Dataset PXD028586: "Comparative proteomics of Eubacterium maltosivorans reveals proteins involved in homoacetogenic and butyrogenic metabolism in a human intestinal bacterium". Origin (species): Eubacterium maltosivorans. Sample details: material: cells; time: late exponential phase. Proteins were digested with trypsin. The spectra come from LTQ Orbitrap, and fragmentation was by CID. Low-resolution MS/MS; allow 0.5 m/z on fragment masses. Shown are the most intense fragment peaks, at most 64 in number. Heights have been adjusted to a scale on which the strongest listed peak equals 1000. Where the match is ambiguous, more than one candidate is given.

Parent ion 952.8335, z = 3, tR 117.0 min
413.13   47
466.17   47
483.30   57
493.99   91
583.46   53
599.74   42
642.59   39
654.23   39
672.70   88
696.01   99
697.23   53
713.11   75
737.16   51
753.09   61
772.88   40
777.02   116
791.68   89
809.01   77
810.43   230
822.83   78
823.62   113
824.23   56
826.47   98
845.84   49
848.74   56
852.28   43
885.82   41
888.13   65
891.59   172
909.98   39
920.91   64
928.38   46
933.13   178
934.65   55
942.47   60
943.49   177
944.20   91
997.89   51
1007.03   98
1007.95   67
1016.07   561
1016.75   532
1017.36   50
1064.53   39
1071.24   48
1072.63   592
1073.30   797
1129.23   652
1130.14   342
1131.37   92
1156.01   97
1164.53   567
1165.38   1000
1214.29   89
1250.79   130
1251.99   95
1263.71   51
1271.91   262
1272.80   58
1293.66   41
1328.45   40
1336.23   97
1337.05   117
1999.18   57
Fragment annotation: 413.13: b4-NH3; 672.70: y12²⁺; 737.16: y13²⁺; 777.02: y21³⁺; 822.83: y15²⁺; 826.47: b8; 891.59: y24³⁺; 942.47: y17-H2O²⁺; 1007.03: y18-H2O²⁺; 1016.07: y18²⁺; 1072.63: y19²⁺; 1129.23: y20²⁺; 1156.01: y21-H2O²⁺ or y21-NH3²⁺; 1164.53: y21²⁺; 1214.29: y22²⁺; 1263.71: b24²⁺; 1271.91: y23²⁺; 1336.23: y24²⁺
Putative IDs:
#1 ANEDVALIEQETAEKVQSSVAAIERR, 0.99
Modifications: none
Molecular formula: C119H202N36O45
Monoisotopic mass: 2855.4625 Da
Intensity explained: 40%
Backbone bonds with an ion: 11 of 25
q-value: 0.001
Source protein: V-type ATP synthase subunit E (CPZ25_003365, A0A4P9C4W3)
Location: 14-39
Taxon: Eubacterium maltosivorans